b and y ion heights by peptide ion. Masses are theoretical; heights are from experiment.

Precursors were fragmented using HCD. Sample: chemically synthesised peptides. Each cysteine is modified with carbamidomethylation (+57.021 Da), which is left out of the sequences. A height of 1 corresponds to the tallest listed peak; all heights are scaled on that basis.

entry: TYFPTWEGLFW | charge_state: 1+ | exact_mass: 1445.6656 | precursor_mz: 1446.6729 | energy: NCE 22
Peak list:
796.366,0.20 (b6)
837.393,0.15 (y6)
925.409,0.41 (b7)
982.430,0.21 (b8)
1035.493,1.00 (y8)
1095.515,0.97 (b9)
1182.562,0.46 (y9)
1242.583,0.89 (b10)
$$$$

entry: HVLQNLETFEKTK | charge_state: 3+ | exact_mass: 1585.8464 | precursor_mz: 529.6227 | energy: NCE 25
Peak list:
147.113,0.03 (y1)
237.135,0.18 (b2)
239.642,0.03 (b4²⁺)
248.160,0.07 (y2)
296.664,0.21 (b5²⁺)
326.687,0.05 (y5²⁺)
350.219,0.09 (b3)
353.206,0.22 (b6²⁺)
376.255,0.06 (y3)
377.211,0.23 (y6²⁺)
417.727,0.14 (b7²⁺)
441.732,0.06 (y7²⁺)
468.251,0.07 (b8²⁺)
478.277,0.23 (b4)
498.274,0.07 (y8²⁺)
505.298,0.12 (y4)
592.320,1.00 (b5)
652.366,0.27 (y5)
675.867,0.38 (y11²⁺)
705.404,0.33 (b6)
720.878,0.03 (b12²⁺)
725.401,0.15 (y12²⁺)
753.414,0.83 (y6)
834.447,0.17 (b7)
882.457,0.65 (y7)
935.495,0.03 (b8)
995.541,0.06 (y8)
1109.584,0.03 (y9)
$$$$

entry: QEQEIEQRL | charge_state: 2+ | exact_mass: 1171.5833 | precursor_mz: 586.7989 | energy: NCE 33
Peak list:
132.102,0.01 (y1)
258.108,0.42 (b2)
288.203,0.14 (y2)
329.698,0.02 (y5²⁺)
386.167,0.05 (b3)
416.262,0.52 (y3)
458.248,0.01 (y7²⁺)
515.210,0.02 (b4)
521.252,0.31 (b8²⁺)
545.304,1.00 (y4)
658.388,0.72 (y5)
787.431,0.62 (y6)
915.489,0.70 (y7)
1044.532,0.14 (y8)
$$$$

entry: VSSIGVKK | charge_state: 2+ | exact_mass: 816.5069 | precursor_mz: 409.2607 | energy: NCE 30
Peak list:
147.113,0.19 (y1)
187.108,0.27 (b2)
275.208,0.19 (y2)
316.211,0.05 (y6²⁺)
359.727,0.10 (y7²⁺)
431.298,0.25 (y4)
444.245,0.06 (b5)
544.382,0.14 (y5)
631.414,0.57 (y6)
718.446,1.00 (y7)
$$$$

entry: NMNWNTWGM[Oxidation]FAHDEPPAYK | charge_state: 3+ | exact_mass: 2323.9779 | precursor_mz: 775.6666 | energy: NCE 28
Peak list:
147.113,0.22 (y1)
246.091,1.00 (b2)
310.176,0.22 (y2)
360.134,0.44 (b3)
478.266,0.11 (y4)
546.213,0.22 (b4)
575.319,0.89 (y5)
689.808,0.67 (y12²⁺)
704.361,0.44 (y6)
782.848,0.56 (y13²⁺)
819.388,0.22 (y7)
833.372,0.56 (y14²⁺)
890.393,0.89 (y15²⁺)
956.447,0.33 (y8)
983.433,0.67 (y16²⁺)
1027.484,0.11 (y9)
1040.454,0.78 (y17²⁺)
$$$$

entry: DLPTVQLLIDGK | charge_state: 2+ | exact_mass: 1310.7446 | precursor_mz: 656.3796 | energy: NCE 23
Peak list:
204.134,0.02 (y2)
229.118,0.04 (b2)
319.161,0.03 (y3)
432.245,0.02 (y4)
542.324,1.00 (y10²⁺)
545.329,0.02 (y5)
658.413,0.02 (y6)
786.472,0.04 (y7)
880.514,0.02 (b8)
885.540,0.02 (y8)
986.588,0.02 (y9)
1083.641,0.09 (y10)
$$$$

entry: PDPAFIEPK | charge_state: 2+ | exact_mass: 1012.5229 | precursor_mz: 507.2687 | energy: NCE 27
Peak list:
147.113,0.02 (y1)
213.087,0.51 (b2)
244.166,0.22 (y2)
310.140,0.01 (b3)
373.208,0.04 (y3)
381.177,0.03 (b4)
401.229,0.82 (y7²⁺)
458.742,0.04 (y8²⁺)
486.292,0.04 (y4)
528.245,0.03 (b5)
633.361,0.13 (y5)
641.329,0.02 (b6)
704.398,0.12 (y6)
770.372,0.03 (b7)
801.451,1.00 (y7)
916.477,0.18 (y8)
$$$$

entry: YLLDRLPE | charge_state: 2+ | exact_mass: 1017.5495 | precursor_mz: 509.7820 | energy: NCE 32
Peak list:
245.113,0.16 (y2)
277.155,0.13 (b2)
514.298,0.09 (y4)
629.325,0.23 (y5)
661.367,0.08 (b5)
742.409,1.00 (y6)
774.451,0.06 (b6)
855.493,0.19 (y7)
$$$$

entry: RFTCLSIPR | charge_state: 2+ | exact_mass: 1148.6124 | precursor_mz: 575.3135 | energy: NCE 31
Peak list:
175.119,0.54 (y1)
272.172,0.44 (y2)
383.189,0.09 (b6²⁺)
385.256,0.05 (y3)
472.288,0.10 (y4)
565.255,0.05 (b4)
585.372,0.10 (y5)
678.339,0.12 (b5)
745.403,0.15 (y6)
765.371,0.38 (b6)
846.450,0.34 (y7)
878.455,1.00 (b7)
975.508,0.21 (b8)
993.519,0.78 (y8)
$$$$